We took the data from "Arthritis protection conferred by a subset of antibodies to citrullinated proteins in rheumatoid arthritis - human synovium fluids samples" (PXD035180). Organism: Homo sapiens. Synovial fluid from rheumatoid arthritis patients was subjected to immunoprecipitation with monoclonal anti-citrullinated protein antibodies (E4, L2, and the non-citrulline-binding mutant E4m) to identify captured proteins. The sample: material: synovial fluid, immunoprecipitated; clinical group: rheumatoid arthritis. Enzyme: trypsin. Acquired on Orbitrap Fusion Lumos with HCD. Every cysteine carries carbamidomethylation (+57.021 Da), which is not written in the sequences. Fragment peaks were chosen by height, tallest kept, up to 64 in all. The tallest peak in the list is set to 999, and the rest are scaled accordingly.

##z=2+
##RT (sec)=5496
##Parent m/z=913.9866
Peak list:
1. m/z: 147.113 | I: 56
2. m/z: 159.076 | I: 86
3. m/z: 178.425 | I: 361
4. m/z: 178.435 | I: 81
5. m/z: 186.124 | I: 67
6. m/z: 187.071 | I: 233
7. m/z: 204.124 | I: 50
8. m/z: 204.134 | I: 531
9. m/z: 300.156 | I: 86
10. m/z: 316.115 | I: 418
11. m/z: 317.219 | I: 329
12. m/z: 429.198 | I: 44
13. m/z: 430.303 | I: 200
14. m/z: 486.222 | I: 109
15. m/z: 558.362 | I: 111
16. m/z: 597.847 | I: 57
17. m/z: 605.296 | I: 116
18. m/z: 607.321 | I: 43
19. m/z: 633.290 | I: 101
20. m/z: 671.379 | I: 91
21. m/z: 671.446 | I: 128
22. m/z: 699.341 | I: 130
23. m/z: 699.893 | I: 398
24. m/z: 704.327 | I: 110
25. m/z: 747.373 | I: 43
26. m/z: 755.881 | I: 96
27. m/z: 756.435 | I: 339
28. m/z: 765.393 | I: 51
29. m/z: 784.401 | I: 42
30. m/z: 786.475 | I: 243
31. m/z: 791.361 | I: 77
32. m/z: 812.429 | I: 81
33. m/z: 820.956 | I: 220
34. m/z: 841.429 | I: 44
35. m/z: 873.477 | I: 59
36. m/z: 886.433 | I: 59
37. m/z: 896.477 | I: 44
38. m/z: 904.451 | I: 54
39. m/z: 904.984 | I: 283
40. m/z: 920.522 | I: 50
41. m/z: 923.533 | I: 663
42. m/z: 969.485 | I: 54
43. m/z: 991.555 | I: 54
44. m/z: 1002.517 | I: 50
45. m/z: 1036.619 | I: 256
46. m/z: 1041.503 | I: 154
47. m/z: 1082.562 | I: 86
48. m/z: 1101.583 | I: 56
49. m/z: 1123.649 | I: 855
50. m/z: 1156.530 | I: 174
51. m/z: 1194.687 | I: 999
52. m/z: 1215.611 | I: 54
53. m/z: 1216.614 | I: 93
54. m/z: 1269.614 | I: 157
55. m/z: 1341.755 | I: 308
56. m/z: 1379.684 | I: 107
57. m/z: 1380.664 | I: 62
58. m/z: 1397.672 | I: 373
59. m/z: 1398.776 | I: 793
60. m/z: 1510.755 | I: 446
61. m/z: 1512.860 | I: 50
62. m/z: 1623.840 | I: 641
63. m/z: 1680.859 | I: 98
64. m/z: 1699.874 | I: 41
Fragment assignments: 147.113 [y1] | 204.134 [y2] | 317.219 [y3] | 430.303 [y4] | 558.362 [y5] | 671.446 [y6] | 786.475 [y7] | 923.533 [y8] | 1036.619 [y9] | 1123.649 [y10] | 1194.687 [y11] | 597.847 [y11^2] | 1341.755 [y12] | 671.379 [y12^2] | 1398.776 [y13] | 699.893 [y13^2] | 756.435 [y14^2] | 820.956 [y15^2] | 187.071 [b2] | 316.115 [b3] | 429.198 [b4] | 486.222 [b5] | 633.290 [b6] | 704.327 [b7] | 791.361 [b8] | 904.451 [b9] | 1041.503 [b10] | 1156.530 [b11] | 1269.614 [b12] | 1397.672 [b13] | 699.341 [b13^2] | 1510.755 [b14] | 755.881 [b14^2] | 1623.840 [b15] | 812.429 [b15^2] | 1680.859 [b16] | 186.124 [y2-H2O] | 886.433 [b9-H2O] | 747.373 [b14-NH3^2] | 159.076 [a2] | 605.296 [a6] | 904.984 [parent-H2O^2] | 300.156 [int ELG]
Candidate sequences:
#1 GEELGFASLHDLQLLGK 99%
Modified residues: none
Formula: C82H131N21O26
Theoretical neutral mass: 1825.9574 Da
Bond coverage: 15 of 16
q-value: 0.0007